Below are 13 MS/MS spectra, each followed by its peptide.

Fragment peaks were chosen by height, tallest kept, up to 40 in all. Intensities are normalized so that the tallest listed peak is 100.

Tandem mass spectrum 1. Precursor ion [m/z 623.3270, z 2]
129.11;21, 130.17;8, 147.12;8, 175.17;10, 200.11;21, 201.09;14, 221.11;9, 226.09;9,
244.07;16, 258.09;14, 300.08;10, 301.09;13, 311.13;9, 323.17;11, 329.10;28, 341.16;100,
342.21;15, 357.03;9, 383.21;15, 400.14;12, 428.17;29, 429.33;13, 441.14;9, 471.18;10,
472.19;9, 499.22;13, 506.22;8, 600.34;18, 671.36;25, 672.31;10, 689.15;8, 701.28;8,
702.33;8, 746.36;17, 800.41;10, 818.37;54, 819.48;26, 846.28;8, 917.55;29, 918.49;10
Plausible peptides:
1. AGAEVFATASPPK - very strong, 99%
Matched peaks:
341.16,y3
818.37,y8
428.17,y4 or b5
917.55,y9
329.10,b4
819.48,y8 isotope
671.36,y7
200.11,b3
129.11,b2
600.34,y6
244.07,y2
499.22,y5
301.09,a4
400.14,a5
323.17,y3-H2O
918.49,y9 isotope
672.31,y7 isotope
800.41,y8-H2O or b9-H2O
311.13,b4-H2O
226.09,y2-H2O
147.12,y1

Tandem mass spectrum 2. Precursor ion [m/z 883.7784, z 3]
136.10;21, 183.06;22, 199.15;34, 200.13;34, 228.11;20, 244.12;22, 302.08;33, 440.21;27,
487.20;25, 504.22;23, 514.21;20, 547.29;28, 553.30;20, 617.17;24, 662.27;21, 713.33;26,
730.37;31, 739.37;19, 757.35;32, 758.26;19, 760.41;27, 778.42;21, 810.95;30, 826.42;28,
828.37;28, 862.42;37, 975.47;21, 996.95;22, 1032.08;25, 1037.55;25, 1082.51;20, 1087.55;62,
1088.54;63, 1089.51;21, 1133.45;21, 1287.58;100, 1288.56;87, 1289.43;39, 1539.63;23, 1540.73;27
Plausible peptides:
1. SGVNETLLLAVQHPGESC(+57.02)PIGDEVK - strong, 90%
Matched peaks:
1287.58,y12
1288.56,y12 isotope
757.35,y7
730.37,b14++
547.29,y5
826.42,y15++
487.20,b5
244.12,b3
975.47,y18++
1133.45,y10
228.11,y2-H2O
1082.51,y20++
739.37,y7-H2O
758.26,y7 isotope

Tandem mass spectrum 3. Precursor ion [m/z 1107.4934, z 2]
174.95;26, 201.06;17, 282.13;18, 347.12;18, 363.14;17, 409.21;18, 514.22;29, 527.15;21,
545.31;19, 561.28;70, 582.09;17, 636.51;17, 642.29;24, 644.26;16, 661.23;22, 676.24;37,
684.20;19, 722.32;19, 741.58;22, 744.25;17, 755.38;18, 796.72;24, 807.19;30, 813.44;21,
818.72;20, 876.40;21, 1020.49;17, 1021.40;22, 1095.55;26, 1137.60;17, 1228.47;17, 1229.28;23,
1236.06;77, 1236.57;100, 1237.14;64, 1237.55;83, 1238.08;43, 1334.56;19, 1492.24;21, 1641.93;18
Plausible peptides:
1. ADLSC(+57.02)ADFSQVNMVDADLSR - strong, 90%
Matched peaks:
561.28,y5
676.24,y6
174.95,y1
741.58,y13++
1334.56,y12
282.13,b3-H2O
1020.49,y9

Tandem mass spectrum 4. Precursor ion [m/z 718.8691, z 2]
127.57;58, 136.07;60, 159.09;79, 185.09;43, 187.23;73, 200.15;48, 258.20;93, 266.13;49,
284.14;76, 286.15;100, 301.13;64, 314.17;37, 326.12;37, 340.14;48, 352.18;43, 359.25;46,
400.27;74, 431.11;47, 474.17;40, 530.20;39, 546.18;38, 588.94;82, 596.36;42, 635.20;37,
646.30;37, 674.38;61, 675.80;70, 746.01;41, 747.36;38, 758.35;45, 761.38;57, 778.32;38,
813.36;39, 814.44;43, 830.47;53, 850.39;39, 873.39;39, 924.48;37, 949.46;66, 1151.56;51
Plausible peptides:
1. VWNLYSYNLHK - very strong, 99%
Matched peaks:
286.15,b2
258.20,a2
159.09,Imm-W
284.14,y2
400.27,b3
674.38,y5
136.07,Imm-Y
761.38,y6
1151.56,y9
266.13,y2-H2O
924.48,y7

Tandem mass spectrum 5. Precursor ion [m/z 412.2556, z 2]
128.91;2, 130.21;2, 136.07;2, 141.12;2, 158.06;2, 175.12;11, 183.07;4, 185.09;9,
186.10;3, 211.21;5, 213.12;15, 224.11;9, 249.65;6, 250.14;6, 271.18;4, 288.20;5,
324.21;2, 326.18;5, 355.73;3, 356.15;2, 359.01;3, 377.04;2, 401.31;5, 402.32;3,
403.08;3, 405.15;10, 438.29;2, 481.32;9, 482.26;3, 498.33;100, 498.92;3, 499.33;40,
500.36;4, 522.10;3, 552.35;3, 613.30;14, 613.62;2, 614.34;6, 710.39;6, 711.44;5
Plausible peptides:
1. LPDPLIR - very strong, 99%
Matched peaks:
498.33,y4
613.30,y5
175.12,y1
405.15,b4-H2O
481.32,y4-NH3
710.39,y6
249.65,y4++
288.20,y2
401.31,y3
211.21,b2
326.18,b3
183.07,a2
271.18,y2-NH3
482.26,y4-NH3 isotope
355.73,y6++
158.06,y1-NH3

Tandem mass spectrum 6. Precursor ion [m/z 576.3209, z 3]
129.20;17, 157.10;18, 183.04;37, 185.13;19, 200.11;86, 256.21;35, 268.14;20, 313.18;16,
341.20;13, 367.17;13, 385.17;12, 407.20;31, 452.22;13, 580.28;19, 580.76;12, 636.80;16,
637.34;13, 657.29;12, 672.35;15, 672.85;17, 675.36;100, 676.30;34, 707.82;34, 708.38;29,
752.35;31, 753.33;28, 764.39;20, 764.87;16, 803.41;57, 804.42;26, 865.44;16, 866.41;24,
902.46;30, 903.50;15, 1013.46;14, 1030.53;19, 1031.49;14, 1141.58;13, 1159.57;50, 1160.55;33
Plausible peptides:
1. AQLAAIEQVKPGNPYK - very strong, 99%
Matched peaks:
675.36,y6
200.11,b2
803.41,y7
1159.57,y10
183.04,b2-NH3
707.82,y13++
676.30,y6 isotope
1160.55,y10 isotope
407.20,y3
902.46,y8
804.42,y7 isotope
764.39,y14++
580.28,y10++
1030.53,y9
157.10,b3++
672.85,y12++
313.18,b3
636.80,y11++
903.50,y8 isotope
1031.49,y9 isotope
452.22,y8++
1141.58,y10-H2O
367.17,b4-NH3
657.29,y6-H2O

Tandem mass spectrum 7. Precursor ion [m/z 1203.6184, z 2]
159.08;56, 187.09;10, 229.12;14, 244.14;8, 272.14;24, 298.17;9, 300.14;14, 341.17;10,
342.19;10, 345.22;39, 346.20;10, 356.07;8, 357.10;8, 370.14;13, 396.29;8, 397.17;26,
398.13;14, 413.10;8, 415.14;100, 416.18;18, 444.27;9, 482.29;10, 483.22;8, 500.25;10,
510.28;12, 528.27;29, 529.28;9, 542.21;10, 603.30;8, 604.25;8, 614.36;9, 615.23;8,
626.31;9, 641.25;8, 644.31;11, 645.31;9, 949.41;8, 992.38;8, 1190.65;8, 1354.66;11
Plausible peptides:
1. EVWIINPTVFEMSTDSLVPTK - strong, 90%
Matched peaks:
415.14,b3
159.08,Imm-W
345.22,y3
528.27,b4
397.17,b3-H2O
416.18,b3 isotope
229.12,b2
510.28,b4-H2O
644.31,y6
1354.66,y12
500.25,a4
444.27,y4
529.28,b4 isotope
626.31,y6-H2O
641.25,b5
1190.65,y11-NH3

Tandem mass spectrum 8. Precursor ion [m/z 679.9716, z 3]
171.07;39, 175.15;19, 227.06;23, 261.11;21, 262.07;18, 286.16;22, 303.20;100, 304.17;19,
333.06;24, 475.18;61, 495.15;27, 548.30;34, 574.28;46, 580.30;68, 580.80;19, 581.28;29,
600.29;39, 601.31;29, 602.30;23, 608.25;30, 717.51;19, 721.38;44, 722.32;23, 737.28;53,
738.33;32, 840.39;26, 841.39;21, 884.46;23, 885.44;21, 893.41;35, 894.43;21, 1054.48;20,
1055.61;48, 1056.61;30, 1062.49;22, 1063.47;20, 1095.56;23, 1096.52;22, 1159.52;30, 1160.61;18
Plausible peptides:
1. IDHELEFTC(+57.02)GDFVGDQR - very strong, 99%
Matched peaks:
303.20,y2
580.30,a5
475.18,y4
737.28,b6
574.28,y5
721.38,y6
893.41,y8
738.33,b6 isotope
608.25,b5
495.15,b4
884.46,b7
722.32,y6 isotope
286.16,y2-NH3
894.43,y8 isotope
175.15,y1

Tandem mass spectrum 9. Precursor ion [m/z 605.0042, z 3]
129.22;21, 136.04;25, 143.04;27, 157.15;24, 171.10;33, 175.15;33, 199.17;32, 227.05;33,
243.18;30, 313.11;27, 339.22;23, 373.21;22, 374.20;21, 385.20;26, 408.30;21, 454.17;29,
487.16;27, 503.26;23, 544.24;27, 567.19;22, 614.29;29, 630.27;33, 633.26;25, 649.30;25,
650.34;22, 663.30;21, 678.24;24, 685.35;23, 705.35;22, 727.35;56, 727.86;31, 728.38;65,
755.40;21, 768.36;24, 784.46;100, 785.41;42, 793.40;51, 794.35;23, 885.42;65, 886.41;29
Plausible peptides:
1. GIFNGAIAALTGPQEVVR - strong, 90%
Matched peaks:
784.46,y7
885.42,y8
727.35,y6
785.41,y7 isotope
171.10,b2
630.27,y5
175.15,y1
886.41,y8 isotope
143.04,a2
544.24,b12++
157.15,y1-H2O
373.21,y3
663.30,y13++
408.30,b9++

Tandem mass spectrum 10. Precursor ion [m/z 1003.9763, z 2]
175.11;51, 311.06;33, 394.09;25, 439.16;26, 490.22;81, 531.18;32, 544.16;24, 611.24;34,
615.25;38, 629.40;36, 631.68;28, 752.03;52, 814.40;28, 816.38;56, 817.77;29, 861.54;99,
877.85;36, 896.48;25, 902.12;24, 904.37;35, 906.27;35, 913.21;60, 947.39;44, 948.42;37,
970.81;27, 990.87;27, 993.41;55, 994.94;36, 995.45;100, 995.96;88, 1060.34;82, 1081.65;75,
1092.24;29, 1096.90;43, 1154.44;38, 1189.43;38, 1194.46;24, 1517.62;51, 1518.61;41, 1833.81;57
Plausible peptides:
1. RNLTEISMDEVNDSIDR - strong, 90%
Matched peaks:
995.96,parent-NH3++
1060.34,b9
490.22,y4
1833.81,y16-NH3
175.11,y1
1517.62,b13
947.39,y8
1518.61,b13 isotope
1189.43,b10
994.94,parent-H2O++
631.68,y11-H2O++
814.40,b7

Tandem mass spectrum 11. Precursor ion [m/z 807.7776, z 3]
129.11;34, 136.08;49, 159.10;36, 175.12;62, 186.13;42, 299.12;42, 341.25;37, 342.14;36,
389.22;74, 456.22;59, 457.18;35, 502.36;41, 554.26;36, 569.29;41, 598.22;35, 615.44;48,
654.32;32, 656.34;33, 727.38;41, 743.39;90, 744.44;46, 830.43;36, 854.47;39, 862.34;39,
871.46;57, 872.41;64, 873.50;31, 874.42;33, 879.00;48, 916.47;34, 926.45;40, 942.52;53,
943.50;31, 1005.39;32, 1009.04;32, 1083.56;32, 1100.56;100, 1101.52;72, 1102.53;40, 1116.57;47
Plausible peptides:
1. KVEVINFGVDGYGTAQQLLTLR - very strong, 99%
Matched peaks:
1100.56,y10
743.39,y6
389.22,y3
175.12,y1
456.22,b4
871.46,y7
942.52,y8
136.08,Imm-Y
615.44,y5
744.44,y6 isotope
569.29,b5
502.36,y4
830.43,b7
1083.56,b10-H2O or y10-NH3
943.50,y8 isotope

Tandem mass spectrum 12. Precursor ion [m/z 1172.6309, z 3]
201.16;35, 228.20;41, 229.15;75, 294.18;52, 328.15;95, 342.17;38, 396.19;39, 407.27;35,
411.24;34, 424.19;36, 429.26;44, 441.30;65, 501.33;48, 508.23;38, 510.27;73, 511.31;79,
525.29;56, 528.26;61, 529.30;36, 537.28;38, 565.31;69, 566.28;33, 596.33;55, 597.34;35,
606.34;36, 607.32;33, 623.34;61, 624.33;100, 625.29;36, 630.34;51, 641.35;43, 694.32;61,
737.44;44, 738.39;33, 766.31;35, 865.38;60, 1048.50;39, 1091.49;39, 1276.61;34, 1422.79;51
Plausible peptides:
1. ISINNVLLVQNDGDVHIGQPLVEGALIEGTIM(+15.99)K - strong, 90%
Matched peaks:
624.33,b6-NH3
565.31,y5
694.32,y6
623.34,b6-H2O
294.18,y2
737.44,b7-NH3
641.35,b6
1048.50,y10
508.23,y4
625.29,b6-NH3 isotope
407.27,y3
201.16,b2
1276.61,y12
411.24,b4-NH3
566.28,y5 isotope

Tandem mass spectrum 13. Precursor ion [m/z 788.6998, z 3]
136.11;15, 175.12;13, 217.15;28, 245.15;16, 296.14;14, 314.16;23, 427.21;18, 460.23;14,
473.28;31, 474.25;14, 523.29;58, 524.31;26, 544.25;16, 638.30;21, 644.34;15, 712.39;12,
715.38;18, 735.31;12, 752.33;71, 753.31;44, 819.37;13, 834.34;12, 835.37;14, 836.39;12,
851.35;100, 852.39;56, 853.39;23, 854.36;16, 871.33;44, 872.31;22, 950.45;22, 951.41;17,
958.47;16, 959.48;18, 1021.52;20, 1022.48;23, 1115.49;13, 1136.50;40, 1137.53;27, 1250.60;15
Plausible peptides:
1. YGSSQGYQPFIDAVVNDFNSR - very strong, 99%
Matched peaks:
851.35,y7
752.33,y6
523.29,y4
852.39,y7 isotope
753.31,y6 isotope
871.33,b8
1136.50,y10
1137.53,y10 isotope
524.31,y4 isotope
950.45,y8
872.31,b8 isotope
638.30,y5
1021.52,y9
245.15,y2-NH3
136.11,Imm-Y
175.12,y1
1115.49,b10
834.34,y7-NH3
735.31,y6-NH3

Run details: This one is from Trichodesmium erythraeum IMS101. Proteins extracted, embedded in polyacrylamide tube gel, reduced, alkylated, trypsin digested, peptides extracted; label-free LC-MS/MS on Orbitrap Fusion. The digesting enzyme was trypsin. Mass spectrometer: Orbitrap Fusion. MS2 resolution: low (0.5 m/z tolerance).